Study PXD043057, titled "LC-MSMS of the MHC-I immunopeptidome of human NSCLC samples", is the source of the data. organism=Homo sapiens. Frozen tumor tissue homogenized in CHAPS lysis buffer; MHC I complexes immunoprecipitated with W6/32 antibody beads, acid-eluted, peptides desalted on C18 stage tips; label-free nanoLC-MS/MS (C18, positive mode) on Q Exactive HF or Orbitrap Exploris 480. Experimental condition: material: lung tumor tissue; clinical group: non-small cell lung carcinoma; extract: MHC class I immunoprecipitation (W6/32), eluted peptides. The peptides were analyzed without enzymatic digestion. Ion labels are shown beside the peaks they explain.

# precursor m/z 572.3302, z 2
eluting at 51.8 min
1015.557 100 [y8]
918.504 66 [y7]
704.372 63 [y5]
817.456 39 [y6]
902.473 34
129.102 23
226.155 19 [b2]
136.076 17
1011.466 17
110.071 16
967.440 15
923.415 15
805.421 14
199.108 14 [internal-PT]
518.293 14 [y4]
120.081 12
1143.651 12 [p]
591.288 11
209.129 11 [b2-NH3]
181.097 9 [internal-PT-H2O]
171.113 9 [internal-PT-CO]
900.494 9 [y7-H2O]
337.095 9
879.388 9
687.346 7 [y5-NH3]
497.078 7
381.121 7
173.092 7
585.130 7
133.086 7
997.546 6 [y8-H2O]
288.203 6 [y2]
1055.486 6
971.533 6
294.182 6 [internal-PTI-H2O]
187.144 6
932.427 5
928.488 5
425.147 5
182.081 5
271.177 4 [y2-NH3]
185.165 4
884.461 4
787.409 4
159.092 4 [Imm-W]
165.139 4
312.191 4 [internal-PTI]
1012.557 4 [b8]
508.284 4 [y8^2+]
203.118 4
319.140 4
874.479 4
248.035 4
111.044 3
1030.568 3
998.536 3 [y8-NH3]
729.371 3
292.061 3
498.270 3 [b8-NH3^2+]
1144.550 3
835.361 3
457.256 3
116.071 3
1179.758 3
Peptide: KPTIWTERL
Reliability: 0.99
Runners-up: -
Chemical formula: C53H86N14O14 | Theoretical neutral mass: 1142.6448 Da | Mass error: +0.9 ppm | Explained intensity: 56% | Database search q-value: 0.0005 | Source protein: E3 ubiquitin-protein ligase UBR1 (UBR1, Q8IWV7) | Protein's organism: Homo sapiens | Observed mass: 1142.646 Da | Order not shown by the fragments: T6-E7